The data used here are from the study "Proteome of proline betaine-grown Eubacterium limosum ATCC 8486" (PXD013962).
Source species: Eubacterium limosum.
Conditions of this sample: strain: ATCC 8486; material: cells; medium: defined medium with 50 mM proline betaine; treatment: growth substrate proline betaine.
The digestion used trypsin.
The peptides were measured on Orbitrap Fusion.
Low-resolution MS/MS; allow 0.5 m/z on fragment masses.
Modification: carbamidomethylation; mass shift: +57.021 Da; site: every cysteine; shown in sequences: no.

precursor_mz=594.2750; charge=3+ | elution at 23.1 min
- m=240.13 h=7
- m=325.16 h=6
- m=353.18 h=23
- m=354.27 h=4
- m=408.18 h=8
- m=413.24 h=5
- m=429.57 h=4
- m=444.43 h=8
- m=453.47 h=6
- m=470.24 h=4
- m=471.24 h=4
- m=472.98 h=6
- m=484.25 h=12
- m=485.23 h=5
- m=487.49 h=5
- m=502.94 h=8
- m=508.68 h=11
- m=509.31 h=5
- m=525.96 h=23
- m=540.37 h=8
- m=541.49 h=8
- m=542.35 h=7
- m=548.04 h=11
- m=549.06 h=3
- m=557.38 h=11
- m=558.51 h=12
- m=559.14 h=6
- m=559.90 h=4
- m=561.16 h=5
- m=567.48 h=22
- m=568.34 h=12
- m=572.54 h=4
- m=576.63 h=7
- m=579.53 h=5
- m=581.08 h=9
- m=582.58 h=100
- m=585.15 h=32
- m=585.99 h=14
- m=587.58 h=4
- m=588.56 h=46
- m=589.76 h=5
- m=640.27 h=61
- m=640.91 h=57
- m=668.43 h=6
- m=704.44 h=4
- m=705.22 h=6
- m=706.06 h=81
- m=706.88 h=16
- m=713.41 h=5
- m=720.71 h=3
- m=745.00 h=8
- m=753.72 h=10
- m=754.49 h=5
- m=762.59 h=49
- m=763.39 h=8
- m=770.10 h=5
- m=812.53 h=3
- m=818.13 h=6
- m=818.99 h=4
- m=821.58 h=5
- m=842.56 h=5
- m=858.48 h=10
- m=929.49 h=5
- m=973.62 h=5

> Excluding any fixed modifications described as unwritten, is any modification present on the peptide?
The answer is no.

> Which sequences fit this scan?
EQIMTGAYGCSIAHSR, near certain

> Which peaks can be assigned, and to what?
240.13 is b2-H2O, 353.18 is b3-H2O, 354.27 is b3-H2O M+1, 444.43 is y8 2+, 470.24 is y4, 484.25 is b4-H2O, 508.68 is y14 3+, 525.96 is y9 2+, 585.15 is b5-H2O, 585.99 is b5-H2O M+1, 588.56 is p-H2O 3+, 640.27 is y12 2+, 706.06 is y13 2+, 713.41 is b7-H2O, 762.59 is y14 2+

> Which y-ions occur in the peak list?
y4, y8, y9, y12, y13 and y14.

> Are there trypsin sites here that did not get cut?
None were missed.

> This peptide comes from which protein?
Enoyl reductase (ER) domain-containing protein (B2M23_15330, A0AAC9QWA1), residues 284 to 299; the same sequence is also encoded elsewhere (other genes: 2).

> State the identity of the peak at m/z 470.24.
The identity of the m/z 470.24 peak is y4: the last 4 residues (AHSR), charge 1+.